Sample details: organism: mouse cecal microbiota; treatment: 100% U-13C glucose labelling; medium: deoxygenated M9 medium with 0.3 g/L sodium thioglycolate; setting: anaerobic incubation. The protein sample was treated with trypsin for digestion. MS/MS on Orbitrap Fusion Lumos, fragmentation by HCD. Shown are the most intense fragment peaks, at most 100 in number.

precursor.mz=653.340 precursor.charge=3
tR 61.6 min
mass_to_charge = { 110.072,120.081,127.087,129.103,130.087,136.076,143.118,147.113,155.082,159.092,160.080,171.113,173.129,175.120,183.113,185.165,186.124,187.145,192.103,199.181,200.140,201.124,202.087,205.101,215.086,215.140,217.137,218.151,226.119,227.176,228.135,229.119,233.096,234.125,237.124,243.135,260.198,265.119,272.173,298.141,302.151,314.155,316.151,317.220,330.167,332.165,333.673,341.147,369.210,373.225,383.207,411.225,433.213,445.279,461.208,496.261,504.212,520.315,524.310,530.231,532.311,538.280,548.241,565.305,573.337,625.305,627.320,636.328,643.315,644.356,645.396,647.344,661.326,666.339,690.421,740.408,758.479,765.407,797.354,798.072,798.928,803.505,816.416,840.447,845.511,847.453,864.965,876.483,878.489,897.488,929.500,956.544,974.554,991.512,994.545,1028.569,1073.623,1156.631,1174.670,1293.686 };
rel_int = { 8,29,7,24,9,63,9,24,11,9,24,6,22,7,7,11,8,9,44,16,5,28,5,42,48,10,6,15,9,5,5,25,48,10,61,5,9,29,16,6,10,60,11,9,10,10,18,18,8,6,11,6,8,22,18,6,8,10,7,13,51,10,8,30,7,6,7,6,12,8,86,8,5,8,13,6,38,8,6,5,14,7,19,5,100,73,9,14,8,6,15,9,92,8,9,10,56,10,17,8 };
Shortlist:
1. YTPGFVHQVIYETYLK [0.99]
Intensity explained: 27%
Bonds covered: 10 of 15
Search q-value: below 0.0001
Fragment ions:
imm(H) 110.072
imm(F) 120.081
y1-H2O+ 129.103
y1-NH3+ 130.087
imm(Y) 136.076
y1+ 147.113
a2+ 237.124
y2+ 260.198
b2+ 265.119
PGF internal 302.151
y4+ 524.310
PGFVH internal 538.280
y14+++ 565.305
y5-NH3+ 636.328
y10++ 647.344
PGFVHQ internal 666.339
y13++ 798.928
y6+ 816.416
y14++ 847.453
y7+ 929.500
y8+ 1028.569
y9+ 1156.631
y10+ 1293.686
Probably co-isolated: MTVESIISGAVAK (2+, m/z 653.36): y2+ 218.151, b2+ 233.096, y3+ 317.220, b3+ 332.165, y5+ 445.279, b4+ 461.208, y6+ 532.311, b5+ 548.241, y7+ 645.396, b6+ 661.326, y8+ 758.479, y9+ 845.511, y10+ 974.554, y11+ 1073.623, y12+ 1174.670